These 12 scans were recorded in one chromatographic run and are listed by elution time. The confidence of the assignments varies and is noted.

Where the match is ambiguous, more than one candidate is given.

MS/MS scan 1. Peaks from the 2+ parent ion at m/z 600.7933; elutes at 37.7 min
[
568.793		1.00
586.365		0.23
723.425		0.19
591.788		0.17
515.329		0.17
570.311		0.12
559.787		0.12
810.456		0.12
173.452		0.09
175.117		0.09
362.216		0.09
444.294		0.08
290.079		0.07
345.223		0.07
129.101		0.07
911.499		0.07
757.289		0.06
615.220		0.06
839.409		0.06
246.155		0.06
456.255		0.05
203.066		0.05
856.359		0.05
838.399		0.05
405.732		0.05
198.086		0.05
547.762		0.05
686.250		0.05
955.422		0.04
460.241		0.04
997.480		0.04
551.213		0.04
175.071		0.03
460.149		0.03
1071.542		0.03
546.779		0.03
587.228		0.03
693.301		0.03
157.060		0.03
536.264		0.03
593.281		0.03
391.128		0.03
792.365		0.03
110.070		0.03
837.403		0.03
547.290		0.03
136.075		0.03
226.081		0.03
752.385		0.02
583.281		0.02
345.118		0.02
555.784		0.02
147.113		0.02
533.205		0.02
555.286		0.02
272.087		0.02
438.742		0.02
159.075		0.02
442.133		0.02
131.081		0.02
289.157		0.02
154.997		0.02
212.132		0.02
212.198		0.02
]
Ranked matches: {"(fo)-GGM(ox)TSHAAVVAR": "85%"}
Formula: C48H81N17O17S
Backbone bonds with an ion: 9 of 11
Precursor neutral mass: 1199.572 Da
Fragment assignments: {"parent-CH4SO^2+": 568.793, "y6": 586.365, "y7": 723.425, "parent-H2O^2+": 591.788, "y5": 515.329, "y8": 810.456, "y1": 175.117, "y7^2+": 362.216, "y4": 444.294, "b3": 290.079, "y3": 345.223, "y9": 911.499, "b8": 757.289, "b6": 615.220, "y2": 246.155, "y9^2+": 456.255, "b9": 856.359, "y8^2+": 405.732, "b7": 686.250, "b10": 955.422, "b5-H2O": 460.149, "b4": 391.128, "b9-CH4SO": 792.365, "Imm-H": 110.070, "b3-CH4SO": 226.081}

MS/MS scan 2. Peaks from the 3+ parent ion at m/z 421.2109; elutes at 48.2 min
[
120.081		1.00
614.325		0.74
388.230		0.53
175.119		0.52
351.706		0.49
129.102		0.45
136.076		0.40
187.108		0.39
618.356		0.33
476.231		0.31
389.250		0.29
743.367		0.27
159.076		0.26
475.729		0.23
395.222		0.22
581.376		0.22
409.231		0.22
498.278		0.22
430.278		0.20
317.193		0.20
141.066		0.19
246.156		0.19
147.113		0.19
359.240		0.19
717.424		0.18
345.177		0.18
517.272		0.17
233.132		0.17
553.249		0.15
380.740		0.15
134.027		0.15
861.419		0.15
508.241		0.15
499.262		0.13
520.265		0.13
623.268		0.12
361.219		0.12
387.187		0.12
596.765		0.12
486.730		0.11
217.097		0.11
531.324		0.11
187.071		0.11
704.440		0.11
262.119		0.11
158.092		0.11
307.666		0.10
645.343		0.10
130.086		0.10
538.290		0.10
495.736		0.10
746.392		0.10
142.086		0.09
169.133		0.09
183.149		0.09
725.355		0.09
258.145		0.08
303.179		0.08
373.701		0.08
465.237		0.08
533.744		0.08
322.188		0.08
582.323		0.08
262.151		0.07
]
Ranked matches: {"FNAK(cm)EPEAAAR": "75%"}
Precursor neutral mass: 1260.611 Da
Fragment assignments: {"Imm-F": 120.081, "y6": 614.325, "y4": 388.230, "y1": 175.119, "y7": 743.367, "y3": 317.193, "y2": 246.156, "y5": 517.272, "y5-H2O": 499.262, "internal-AK(cm)E": 387.187, "b2": 262.119, "y1-NH3": 158.092, "y6^2+": 307.666, "y7-H2O": 725.355, "y8^2+": 465.237}

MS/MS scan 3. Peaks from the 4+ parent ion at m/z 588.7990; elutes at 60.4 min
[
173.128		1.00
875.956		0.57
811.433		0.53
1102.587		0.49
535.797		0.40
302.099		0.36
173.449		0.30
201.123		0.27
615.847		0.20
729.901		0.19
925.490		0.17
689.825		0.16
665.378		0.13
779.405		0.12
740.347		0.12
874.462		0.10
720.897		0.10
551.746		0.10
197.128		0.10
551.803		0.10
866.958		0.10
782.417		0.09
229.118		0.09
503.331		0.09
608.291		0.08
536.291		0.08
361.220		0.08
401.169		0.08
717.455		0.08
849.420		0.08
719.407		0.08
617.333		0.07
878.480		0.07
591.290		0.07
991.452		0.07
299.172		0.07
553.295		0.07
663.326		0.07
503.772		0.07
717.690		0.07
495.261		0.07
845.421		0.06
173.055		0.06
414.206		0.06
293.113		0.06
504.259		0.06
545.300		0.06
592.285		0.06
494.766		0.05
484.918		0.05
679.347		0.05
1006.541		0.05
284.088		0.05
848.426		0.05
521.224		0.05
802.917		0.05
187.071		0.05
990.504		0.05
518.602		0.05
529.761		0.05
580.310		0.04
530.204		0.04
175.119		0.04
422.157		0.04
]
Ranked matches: {"TVDGEVEYEVKPGTQTDTKVR selected as M+1": "99%"}
Formula: C100H163N27O38
Backbone bonds with an ion: 12 of 20
Precursor neutral mass: 2351.167 Da (M+1 peak)
Fragment assignments: {"a2": 173.128, "y15^2+": 875.956, "y14^2+": 811.433, "y10": 1102.587, "internal-DGE": 302.099, "b2": 201.123, "y11^2+": 615.847, "y13^2+": 729.901, "y16^2+": 925.490, "y12^2+": 665.378, "y13-H2O^2+": 720.897, "y10^2+": 551.803, "y15-H2O^2+": 866.958, "internal-EV": 229.118, "y4": 503.331, "internal-VDGE": 401.169, "y6": 719.407, "y16^3+": 617.333, "y19^3+": 717.690, "internal-DG": 173.055, "internal-EY": 293.113, "y9-NH3^2+": 494.766, "y18^3+": 679.347, "internal-DGE-H2O": 284.088, "internal-EVEY": 521.224, "y14-NH3^2+": 802.917, "internal-GE": 187.071, "y1": 175.119, "internal-EYE": 422.157}

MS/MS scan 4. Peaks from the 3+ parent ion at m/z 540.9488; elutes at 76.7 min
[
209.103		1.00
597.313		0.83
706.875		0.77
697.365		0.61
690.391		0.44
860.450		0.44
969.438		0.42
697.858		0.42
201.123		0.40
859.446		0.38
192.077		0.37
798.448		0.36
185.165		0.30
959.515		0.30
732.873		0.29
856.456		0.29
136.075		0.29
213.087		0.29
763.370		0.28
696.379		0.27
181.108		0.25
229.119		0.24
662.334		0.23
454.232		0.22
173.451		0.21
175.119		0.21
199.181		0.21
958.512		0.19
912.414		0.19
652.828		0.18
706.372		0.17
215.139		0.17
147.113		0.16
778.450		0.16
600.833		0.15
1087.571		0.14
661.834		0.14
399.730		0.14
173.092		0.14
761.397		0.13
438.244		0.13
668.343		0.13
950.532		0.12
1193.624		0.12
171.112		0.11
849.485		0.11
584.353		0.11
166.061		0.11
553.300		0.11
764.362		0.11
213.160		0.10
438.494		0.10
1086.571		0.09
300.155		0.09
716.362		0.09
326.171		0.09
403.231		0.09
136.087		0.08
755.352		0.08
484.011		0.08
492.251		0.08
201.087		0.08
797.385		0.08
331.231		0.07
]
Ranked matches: {"AHPDIQVYVGHLDR selected as M+1": "99%"}
Formula: C72H110N22O21
Backbone bonds with an ion: 8 of 13
Protein: Uracil phosphoribosyltransferase (upp, A0ABV1DDN3)
Organism: Enterocloster hominis
Precursor neutral mass: 1619.825 Da (M+1 peak)
Fragment assignments: {"b2": 209.103, "y5": 597.313, "y12^2+ isotope": 706.875, "y12-H2O^2+": 697.365, "y7 isotope": 860.450, "y12-NH3^2+": 697.858, "y7": 859.446, "y8 isotope": 959.515, "Imm-Y": 136.075, "y6": 696.379, "a2": 181.108, "b6": 662.334, "internal-PDIQ": 454.232, "y1": 175.119, "y8": 958.512, "y12^2+": 706.372, "y9 isotope": 1087.571, "b7": 761.397, "internal-PDIQV": 553.300, "y9": 1086.571, "internal-PDIQVY": 716.362, "internal-PDI": 326.171, "y3": 403.231}

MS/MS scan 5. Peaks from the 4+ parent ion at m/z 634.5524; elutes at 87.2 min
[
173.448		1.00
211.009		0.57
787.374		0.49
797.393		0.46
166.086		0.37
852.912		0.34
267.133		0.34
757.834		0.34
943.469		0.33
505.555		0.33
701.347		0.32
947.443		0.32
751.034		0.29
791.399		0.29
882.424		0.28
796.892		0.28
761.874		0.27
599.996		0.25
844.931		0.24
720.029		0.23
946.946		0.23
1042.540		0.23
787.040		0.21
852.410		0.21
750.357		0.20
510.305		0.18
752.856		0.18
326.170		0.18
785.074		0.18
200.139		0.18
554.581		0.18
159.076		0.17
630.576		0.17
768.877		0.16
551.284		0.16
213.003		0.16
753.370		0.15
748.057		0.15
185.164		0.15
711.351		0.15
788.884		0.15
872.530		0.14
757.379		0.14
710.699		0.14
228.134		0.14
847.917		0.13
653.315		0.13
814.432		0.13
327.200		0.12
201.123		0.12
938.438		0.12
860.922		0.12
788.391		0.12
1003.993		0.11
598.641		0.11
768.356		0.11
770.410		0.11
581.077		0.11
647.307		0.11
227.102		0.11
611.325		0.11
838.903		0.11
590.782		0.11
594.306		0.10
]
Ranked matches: {"SAQN(deam)GAIESYDKEKDTFVFAGEK": "65%"}
Precursor neutral mass: 2534.180 Da
Fragment assignments: {"y16^2+ isotope": 947.443, "y15^2+": 882.424, "y16^2+": 946.946, "y20^3+": 750.357, "b2": 159.076, "y5": 551.284, "y13^2+": 757.379, "y16-NH3^2+": 938.438, "y14^2+": 838.903}

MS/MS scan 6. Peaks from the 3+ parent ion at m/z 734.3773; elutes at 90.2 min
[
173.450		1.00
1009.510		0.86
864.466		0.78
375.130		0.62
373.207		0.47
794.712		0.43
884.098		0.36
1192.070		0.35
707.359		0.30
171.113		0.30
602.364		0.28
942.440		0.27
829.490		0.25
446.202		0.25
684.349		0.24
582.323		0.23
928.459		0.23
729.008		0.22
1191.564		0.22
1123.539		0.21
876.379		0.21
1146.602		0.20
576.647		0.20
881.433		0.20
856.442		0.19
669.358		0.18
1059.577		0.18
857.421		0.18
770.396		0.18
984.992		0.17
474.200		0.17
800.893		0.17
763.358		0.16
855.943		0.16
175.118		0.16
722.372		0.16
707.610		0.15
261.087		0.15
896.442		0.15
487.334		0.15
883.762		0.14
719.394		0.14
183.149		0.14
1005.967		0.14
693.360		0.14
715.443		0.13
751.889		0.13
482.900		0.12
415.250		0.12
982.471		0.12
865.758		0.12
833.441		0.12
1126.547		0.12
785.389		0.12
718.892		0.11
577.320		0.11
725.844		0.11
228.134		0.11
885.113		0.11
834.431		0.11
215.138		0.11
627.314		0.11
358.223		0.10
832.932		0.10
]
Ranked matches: {"YN(-nh3)GGVPKDQLSTENLDALKR": "70%"}
Precursor neutral mass: 2200.110 Da
Fragment assignments: {"y15^2+": 864.466, "b4": 375.130, "y5": 602.364, "b9": 942.440, "y7": 829.490, "a5": 446.202, "internal-PKDQL": 582.323, "y10": 1146.602, "y15-NH3^2+ isotope": 856.442, "internal-PKDQLS": 669.358, "y9": 1059.577, "b5": 474.200, "y15-NH3^2+": 855.943, "y1": 175.118, "b2": 261.087, "y4": 487.334, "y6": 715.443, "y13^2+": 751.889, "y7^2+": 415.250, "y6^2+": 358.223}

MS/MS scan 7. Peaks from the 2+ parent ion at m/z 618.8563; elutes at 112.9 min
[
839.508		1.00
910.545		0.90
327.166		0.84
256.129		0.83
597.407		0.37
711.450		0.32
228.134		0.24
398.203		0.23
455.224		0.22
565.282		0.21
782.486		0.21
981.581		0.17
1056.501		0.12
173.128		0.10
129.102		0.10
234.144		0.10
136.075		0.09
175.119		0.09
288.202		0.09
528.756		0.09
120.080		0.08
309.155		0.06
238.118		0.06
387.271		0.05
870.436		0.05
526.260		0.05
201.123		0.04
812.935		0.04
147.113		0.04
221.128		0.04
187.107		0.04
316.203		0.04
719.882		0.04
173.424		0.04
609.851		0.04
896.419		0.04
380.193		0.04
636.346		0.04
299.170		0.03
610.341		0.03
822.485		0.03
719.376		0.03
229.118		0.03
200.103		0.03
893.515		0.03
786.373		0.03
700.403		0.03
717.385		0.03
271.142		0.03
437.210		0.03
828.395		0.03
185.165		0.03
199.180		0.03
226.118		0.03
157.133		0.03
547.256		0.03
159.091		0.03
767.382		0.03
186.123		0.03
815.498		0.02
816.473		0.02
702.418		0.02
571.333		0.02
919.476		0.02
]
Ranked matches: {"(fo)-NLAAGANPIVLR": "90%"}
Formula: C54H93N17O16
Backbone bonds with an ion: 9 of 11
Precursor neutral mass: 1235.698 Da
Fragment assignments: {"y8": 839.508, "y9": 910.545, "b3": 327.166, "b2": 256.129, "y5": 597.407, "y6": 711.450, "a2": 228.134, "b4": 398.203, "b5": 455.224, "y7": 782.486, "y10": 981.581, "y1": 175.119, "y2": 288.202, "b3-H2O": 309.155, "b2-H2O": 238.118, "y3": 387.271, "b6": 526.260, "parent-H2O^2+": 609.851, "b4-H2O": 380.193, "a3": 299.170, "parent-NH3^2+": 610.341, "y8-NH3": 822.485, "internal-AAG": 200.103, "y9-NH3": 893.515, "internal-AAGA": 271.142, "b5-H2O": 437.210}

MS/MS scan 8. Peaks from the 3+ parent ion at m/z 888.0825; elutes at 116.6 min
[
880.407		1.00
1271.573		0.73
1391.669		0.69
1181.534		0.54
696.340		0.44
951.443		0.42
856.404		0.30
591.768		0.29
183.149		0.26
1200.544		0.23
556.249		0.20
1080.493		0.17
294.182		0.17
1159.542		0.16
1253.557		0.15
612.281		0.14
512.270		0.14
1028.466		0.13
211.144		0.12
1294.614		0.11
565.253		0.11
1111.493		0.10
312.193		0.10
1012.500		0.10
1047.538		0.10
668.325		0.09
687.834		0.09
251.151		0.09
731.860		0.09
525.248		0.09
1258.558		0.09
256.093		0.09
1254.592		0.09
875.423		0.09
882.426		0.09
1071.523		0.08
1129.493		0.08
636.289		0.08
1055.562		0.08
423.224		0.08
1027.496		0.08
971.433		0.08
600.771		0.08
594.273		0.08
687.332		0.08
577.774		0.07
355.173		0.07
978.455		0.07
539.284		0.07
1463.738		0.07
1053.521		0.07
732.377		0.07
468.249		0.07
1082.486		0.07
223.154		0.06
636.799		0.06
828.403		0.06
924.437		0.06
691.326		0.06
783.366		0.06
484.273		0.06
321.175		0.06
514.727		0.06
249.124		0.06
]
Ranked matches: {"HILC[+58.0055]SPFN[+0.9840]GTAAPITEAPDEAFSSK": "90%"}
Protein: PTS system, glucose-like IIB component (CLOSTASPAR_03144, C0D1K6)
Organism: [Clostridium] asparagiforme
Precursor neutral mass: 2661.226 Da
Fragment assignments: {"y8": 880.407, "b12": 1271.573, "y13": 1391.669, "y11": 1181.534, "y13^2+": 696.340, "y9": 951.443, "b7": 856.404, "b11-H2O^2+": 591.768, "internal-PI-CO": 183.149, "b11": 1200.544, "b10-H2O^2+": 556.249, "y10": 1080.493, "internal-PIT-H2O": 294.182, "b12-H2O": 1253.557, "b5": 612.281, "internal-PITEA": 512.270, "b9": 1028.466, "internal-PI": 211.144, "y12": 1294.614, "b10^2+": 565.253, "b10-H2O": 1111.493, "internal-PIT": 312.193, "y6": 668.325, "y13-NH3^2+": 687.834, "b2": 251.151, "y14^2+": 731.860, "b4": 525.248, "b24^2+": 1258.558, "y24-NH3^2+": 1254.592, "b10": 1129.493, "b12^2+": 636.289, "b8": 971.433, "b11^2+": 600.771, "b5-H2O": 594.273, "y13-H2O^2+": 687.332, "b6^2+": 355.173, "y5": 539.284, "y4": 468.249, "a2": 223.154, "a7": 828.403, "b6-H2O": 691.326, "y7": 783.366, "y3": 321.175, "b9^2+": 514.727}

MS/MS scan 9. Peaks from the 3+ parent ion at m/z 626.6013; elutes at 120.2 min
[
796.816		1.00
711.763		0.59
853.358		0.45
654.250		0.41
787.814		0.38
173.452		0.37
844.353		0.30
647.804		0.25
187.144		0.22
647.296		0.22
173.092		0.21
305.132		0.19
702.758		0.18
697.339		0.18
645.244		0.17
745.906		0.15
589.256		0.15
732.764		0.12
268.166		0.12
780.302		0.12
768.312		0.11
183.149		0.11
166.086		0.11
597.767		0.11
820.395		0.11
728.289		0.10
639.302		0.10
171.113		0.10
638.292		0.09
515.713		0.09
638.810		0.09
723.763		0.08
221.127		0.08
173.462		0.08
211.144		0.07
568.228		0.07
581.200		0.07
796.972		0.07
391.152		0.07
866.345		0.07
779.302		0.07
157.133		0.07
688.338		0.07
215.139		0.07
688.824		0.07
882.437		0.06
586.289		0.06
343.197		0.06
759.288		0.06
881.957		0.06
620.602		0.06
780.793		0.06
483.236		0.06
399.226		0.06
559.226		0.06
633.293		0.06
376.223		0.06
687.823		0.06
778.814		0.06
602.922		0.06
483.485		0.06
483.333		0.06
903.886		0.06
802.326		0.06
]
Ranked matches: {"ATIGIDGDNYSFYFEK with a calcium ion in place of two protons (+37.947 Da); the site is not settled": "90%"}
Protein: Glucan-binding YG repeat protein (ABID13_002364, A0ABV2FXG7)
Organism: Enterocloster citroniae
Precursor neutral mass: 1876.782 Da
Fragment assignments: {"y13^2+": 796.816, "y11^2+": 711.763, "y14^2+": 853.358, "y10^2+": 654.250, "y13-H2O^2+": 787.814, "y14-H2O^2+": 844.353, "internal-TI-CO": 187.144, "b2": 173.092, "y11-H2O^2+": 702.758, "y10-H2O^2+": 645.244, "b3-H2O": 268.166, "y12^2+": 768.312, "y6": 820.395, "internal-IG": 171.113, "internal-TI": 215.139, "y4": 586.289, "b4": 343.197, "parent-H2O^3+": 620.602, "internal-IGID": 399.226, "y15^3+": 602.922, "y15^2+": 903.886}

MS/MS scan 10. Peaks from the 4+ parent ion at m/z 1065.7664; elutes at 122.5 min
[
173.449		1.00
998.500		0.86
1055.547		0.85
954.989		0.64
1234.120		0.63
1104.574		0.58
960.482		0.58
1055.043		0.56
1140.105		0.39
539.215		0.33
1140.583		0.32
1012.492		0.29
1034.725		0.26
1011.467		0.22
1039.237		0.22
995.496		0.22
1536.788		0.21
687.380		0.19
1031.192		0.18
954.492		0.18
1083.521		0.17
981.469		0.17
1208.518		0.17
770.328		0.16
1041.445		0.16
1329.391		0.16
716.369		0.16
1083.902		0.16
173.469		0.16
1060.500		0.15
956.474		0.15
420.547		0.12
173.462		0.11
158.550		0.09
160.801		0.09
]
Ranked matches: {"IQKYDFSEPYYDSGVGMAVLSGSDITTYDQLKGQNVAAK selected as M+1": "60%"}
Precursor neutral mass: 4259.036 Da (M+1 peak)
Fragment assignments: {"y19^2+": 998.500, "y20^2+ isotope": 1055.547, "y18^2+": 954.989, "y24^2+": 1234.120, "y21^2+": 1104.574, "y20^2+": 1055.043, "y22^2+": 1140.105, "internal-PYYD": 539.215, "b8": 1011.467, "y14": 1536.788, "y7": 687.380, "y31^3+": 1083.521}

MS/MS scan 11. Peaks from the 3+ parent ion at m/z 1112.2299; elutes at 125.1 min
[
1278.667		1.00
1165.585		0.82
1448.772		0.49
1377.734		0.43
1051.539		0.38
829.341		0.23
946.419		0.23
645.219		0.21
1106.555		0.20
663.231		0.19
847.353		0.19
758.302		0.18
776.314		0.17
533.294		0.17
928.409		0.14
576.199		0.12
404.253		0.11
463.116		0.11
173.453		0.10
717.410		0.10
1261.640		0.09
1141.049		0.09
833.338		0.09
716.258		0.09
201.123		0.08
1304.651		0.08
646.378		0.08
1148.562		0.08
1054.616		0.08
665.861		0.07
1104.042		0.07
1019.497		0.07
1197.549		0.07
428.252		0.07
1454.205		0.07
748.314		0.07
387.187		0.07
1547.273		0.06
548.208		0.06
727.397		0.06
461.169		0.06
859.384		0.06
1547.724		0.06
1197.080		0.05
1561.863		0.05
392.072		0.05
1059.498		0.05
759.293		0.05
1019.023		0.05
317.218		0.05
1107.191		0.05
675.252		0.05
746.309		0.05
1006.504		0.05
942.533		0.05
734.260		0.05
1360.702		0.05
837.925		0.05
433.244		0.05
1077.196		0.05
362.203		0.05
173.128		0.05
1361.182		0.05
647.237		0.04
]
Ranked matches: {"KLADGEITLIQFSEDNNDPTKDLTELANTK selected as M+1": "65%"}
Precursor neutral mass: 3333.668 Da (M+1 peak)
Fragment assignments: {"b21^2+": 1165.585, "b10": 1054.616, "y12^2+": 665.861, "b4": 428.252, "b7": 727.397, "y21^2+": 1197.080, "y24^2+": 1360.702, "y4": 433.244, "y3": 362.203}

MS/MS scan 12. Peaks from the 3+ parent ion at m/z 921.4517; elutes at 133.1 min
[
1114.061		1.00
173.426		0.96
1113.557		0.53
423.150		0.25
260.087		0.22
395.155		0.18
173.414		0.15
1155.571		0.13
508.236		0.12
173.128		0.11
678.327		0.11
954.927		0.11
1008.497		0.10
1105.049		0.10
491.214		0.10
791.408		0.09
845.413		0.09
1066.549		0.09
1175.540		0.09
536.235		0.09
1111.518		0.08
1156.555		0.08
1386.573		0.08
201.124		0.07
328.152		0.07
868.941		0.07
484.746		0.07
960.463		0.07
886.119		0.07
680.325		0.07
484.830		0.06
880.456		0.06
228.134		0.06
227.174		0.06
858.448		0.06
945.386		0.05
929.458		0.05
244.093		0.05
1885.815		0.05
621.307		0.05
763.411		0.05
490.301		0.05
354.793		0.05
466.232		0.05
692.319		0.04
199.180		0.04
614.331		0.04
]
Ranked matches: {"SGDYIPLTGNMSGSLLC[+58.0055]EYVLSQKK selected as M+1": "90%"}
Protein: Phosphoglucomutase (CLOSTASPAR_06745, C0DBT8)
Organism: [Clostridium] asparagiforme
Precursor neutral mass: 2761.333 Da (M+1 peak)
Fragment assignments: {"y20^2+ isotope": 1114.061, "y20^2+": 1113.557, "b4": 423.150, "b3": 260.087, "a4": 395.155, "y9": 1155.571, "y18^2+": 1008.497, "y20-NH3^2+": 1105.049, "b5": 536.235, "y16^2+": 929.458, "y13^2+": 763.411, "y4": 490.301}

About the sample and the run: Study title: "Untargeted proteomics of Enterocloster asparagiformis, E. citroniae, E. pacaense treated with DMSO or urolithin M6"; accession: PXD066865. Conditions of this sample: material: cell lysate; treatment: vehicle (DMSO); time: 4 h. Proteins were proteolysed with trypsin. The instrument in this experiment was Orbitrap Fusion.